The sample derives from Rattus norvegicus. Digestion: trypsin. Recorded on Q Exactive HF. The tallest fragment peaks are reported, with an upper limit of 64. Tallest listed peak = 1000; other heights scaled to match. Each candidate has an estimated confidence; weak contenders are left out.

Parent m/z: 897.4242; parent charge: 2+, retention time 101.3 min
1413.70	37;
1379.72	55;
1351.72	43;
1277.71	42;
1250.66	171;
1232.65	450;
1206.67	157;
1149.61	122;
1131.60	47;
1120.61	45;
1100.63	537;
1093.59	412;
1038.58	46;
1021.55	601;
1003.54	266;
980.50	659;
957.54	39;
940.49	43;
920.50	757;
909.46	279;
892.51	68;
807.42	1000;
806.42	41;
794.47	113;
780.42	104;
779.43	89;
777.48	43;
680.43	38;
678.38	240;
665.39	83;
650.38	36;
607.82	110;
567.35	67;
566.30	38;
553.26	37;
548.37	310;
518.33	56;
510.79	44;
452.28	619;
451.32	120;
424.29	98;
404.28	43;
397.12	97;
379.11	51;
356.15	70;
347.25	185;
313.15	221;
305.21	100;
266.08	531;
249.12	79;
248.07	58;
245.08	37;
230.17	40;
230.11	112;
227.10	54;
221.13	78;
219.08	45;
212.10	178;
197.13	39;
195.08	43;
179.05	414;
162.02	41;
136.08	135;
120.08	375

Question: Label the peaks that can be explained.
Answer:
| m/z | ion |
|---|---|
| 179.05 | y1 |
| 266.08 | y2 |
| 397.12 | y3 |
| 452.28 | b1 |
| 678.38 | b3 |
| 807.42 | b4 |
| 920.50 | b5 |
| 1021.55 | b6 |
| 1149.61 | b7 |
| 1250.66 | b8 |
| 248.07 | y2-H2O |
| 379.11 | y3-H2O |
| 1003.54 | b6-H2O |
| 1131.60 | b7-H2O |
| 1232.65 | b8-H2O |
| 1379.72 | b9-H2O |
| 424.29 | a1 |
| 650.38 | a3 |
| 779.43 | a4 |
| 892.51 | a5 |
| 212.10 | int(TQ-H2O) |
| 219.08 | int(MS) |
| 221.13 | int(TF-CO) |
| 227.10 | int(PE) |
| 230.11 | int(TQ) |
| 249.12 | int(TF) |
| 356.15 | int(PEE) |
| 120.08 | Imm-F |
| 305.21 | whole tag |

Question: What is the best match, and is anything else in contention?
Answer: [+304.2071]-FPEELTQTFMSC[+57.0215], confident

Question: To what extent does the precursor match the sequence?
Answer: The computed m/z is 897.4241; the error is therefore +0.1 ppm.

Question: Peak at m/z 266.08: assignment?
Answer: The peak at m/z 266.08 is assigned to y2, which represents the last 2 residues (SC), charge 1+.